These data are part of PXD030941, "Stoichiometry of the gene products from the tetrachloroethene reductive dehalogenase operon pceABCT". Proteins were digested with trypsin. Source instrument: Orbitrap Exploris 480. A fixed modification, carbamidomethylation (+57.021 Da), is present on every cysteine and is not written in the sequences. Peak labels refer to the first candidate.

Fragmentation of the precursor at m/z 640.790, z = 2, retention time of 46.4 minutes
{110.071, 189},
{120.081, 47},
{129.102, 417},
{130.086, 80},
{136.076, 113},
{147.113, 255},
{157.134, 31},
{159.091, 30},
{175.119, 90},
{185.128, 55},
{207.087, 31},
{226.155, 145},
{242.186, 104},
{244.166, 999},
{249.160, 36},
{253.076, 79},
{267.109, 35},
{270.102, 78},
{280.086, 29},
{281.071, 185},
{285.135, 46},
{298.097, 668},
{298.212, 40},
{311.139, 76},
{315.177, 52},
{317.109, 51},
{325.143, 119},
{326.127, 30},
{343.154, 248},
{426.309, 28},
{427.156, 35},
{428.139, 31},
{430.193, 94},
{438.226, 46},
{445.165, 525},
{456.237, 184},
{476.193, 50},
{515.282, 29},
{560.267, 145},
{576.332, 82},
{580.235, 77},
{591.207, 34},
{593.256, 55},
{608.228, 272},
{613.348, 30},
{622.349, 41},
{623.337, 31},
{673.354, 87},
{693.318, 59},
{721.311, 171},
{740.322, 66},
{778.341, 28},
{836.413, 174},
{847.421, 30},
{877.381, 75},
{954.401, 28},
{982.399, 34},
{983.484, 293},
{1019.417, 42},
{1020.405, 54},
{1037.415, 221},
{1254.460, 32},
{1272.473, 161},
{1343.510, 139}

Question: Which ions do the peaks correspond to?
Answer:
147.113,y1
244.166,y2
560.267,y6
673.354,y7
836.413,y8
983.484,y9
298.097,b2
445.165,b3
608.228,b4
721.311,b5
778.341,b6
1037.415,b9
129.102,y1-H2O
130.086,y1-NH3
226.155,y2-H2O
280.086,b2-H2O
427.156,b3-H2O
270.102,a2
580.235,a4
693.318,a5
285.135,int HF
311.139,int FY
317.109,int GSGD
110.071,Imm-H
120.081,Imm-F
136.076,Imm-Y

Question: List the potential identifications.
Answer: {"CHFYIGSGDPK": "99%"}